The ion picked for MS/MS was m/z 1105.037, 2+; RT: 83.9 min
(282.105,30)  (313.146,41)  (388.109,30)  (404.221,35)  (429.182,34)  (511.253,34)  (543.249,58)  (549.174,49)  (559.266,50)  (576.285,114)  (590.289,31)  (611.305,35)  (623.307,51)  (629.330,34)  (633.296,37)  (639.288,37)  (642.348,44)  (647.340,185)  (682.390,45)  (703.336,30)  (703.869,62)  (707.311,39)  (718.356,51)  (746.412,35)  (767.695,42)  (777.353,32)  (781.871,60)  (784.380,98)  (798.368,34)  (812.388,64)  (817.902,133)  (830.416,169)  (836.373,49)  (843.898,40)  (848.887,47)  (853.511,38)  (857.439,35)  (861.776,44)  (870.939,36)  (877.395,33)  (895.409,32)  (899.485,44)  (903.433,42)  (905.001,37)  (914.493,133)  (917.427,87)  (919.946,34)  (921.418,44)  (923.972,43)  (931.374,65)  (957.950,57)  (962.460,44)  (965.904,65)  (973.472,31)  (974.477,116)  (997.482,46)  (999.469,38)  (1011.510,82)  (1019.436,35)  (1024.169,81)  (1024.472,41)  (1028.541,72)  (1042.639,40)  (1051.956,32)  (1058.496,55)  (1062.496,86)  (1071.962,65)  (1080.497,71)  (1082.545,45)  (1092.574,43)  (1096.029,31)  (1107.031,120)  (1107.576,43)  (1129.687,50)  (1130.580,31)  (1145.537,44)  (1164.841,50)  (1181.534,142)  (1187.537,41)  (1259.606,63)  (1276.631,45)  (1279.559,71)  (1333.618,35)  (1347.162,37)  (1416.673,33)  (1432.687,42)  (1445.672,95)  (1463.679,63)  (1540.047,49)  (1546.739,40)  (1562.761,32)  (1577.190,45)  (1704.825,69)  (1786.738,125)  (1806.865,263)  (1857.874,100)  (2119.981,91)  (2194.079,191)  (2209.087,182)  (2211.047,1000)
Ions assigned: y4 (404.221), y7 +AAT (647.340), y8 +V (746.412), y10 +PA (914.493), y11 +N (1028.541), b7 (543.249), b10 +SSL (830.416), b11 +S (917.427), b12 +Y (1080.497), b13 +T (1181.534), b16 +NPA (1463.679), b17 +V (1562.761), b19 +AA (1704.825), y6-NH3 (559.266), y7-H2O (629.330), y11-NH3 (1011.510), b10-H2O (812.388), b12-H2O (1062.496), b16-H2O (1445.672), parent-H2O²⁺ (1096.029), parent (2209.087)
First choice: VSAGNGGSSLSYTNPAVAATSANL
Match confidence: fairly confident
Lower-ranked matches: n/a
Molecular formula: C92H149N27O36
Calculated monoisotopic mass: 2208.0659 Da
Backbone bonds with an ion: 10 of 23
Protein: Mucin-1 (MUC1, P15941)
Position in protein: 1232-1255
Organism: Homo sapiens
Measured neutral mass: 2208.059 Da
Order taken from the database: V1-G7, S8-L10, P15-A16, S21-L24

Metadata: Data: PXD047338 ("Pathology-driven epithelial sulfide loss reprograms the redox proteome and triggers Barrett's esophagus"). Sample source (organism): Homo sapiens. The study examines protein persulfidation and total proteome changes in esophageal epithelium across healthy squamous, reflux-exposed (GERD) and metaplastic (Barrett's esophagus) tissue from patients. Experimental models altering hydrogen sulfide levels are also used. Conditions of this sample: material: esophageal biopsy. Digestion was done with trypsin. The data come from timsTOF Pro 2.